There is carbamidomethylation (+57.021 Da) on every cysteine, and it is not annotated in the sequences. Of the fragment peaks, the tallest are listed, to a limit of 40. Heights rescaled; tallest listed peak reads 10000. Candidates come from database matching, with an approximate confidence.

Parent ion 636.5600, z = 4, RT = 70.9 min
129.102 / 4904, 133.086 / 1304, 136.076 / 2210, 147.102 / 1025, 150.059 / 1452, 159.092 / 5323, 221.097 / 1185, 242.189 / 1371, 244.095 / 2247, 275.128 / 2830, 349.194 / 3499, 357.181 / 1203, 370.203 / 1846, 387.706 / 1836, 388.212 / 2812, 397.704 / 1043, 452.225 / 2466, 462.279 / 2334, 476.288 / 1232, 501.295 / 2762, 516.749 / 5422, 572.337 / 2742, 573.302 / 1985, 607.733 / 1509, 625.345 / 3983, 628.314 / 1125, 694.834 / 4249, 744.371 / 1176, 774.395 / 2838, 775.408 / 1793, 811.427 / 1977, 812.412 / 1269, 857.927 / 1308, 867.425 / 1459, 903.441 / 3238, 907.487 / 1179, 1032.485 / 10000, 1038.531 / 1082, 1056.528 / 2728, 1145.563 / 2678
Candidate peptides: {"HHLLASDEEIQDVSGTWYLKAM": 0.99}
PTMs: none | Formula: C113H171N29O36S | Calculated monoisotopic mass: 2542.2162 Da | Error: -2.1 ppm | Backbone bonds with an ion: 16 of 21 | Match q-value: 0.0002 | Observed mass: 2542.211 Da
Annotation:
129.102 / 4904 (?), 133.086 / 1304 (?), 136.076 / 2210 (Y immonium), 147.102 / 1025 (?), 150.059 / 1452 (y(1)+), 159.092 / 5323 (W immonium), 221.097 / 1185 (y(2)+), 242.189 / 1371 (internal-LK), 244.095 / 2247 (internal-QD), 275.128 / 2830 (b(2)+), 349.194 / 3499 (y(3)+), 357.181 / 1203 (internal-IQD), 370.203 / 1846 (b(3)-H2O+), 387.706 / 1836 (b(7)++), 388.212 / 2812 (b(3)+), 397.704 / 1043 (y(6)-NH3++), 452.225 / 2466 (b(8)++), 462.279 / 2334 (y(4)+), 476.288 / 1232 (internal-YLKA), 501.295 / 2762 (b(4)+), 516.749 / 5422 (b(9)++), 572.337 / 2742 (b(5)+), 573.302 / 1985 (?), 607.733 / 1509 (?), 625.345 / 3983 (y(5)+), 628.314 / 1125 (b(11)-H2O++), 694.834 / 4249 (b(12)++), 744.371 / 1176 (b(13)++), 774.395 / 2838 (b(7)+), 775.408 / 1793 (?), 811.427 / 1977 (y(6)+), 812.412 / 1269 (?), 857.927 / 1308 (?), 867.425 / 1459 (?), 903.441 / 3238 (b(8)+), 907.487 / 1179 (?), 1032.485 / 10000 (b(9)+), 1038.531 / 1082 (?), 1056.528 / 2728 (y(9)+), 1145.563 / 2678 (b(10)+)

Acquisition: Sampled organism(s): Homo sapiens. Peptides analyzed as is, no protease digest. Spectra were acquired by HCD fragmentation; the instrument was Orbitrap Eclipse.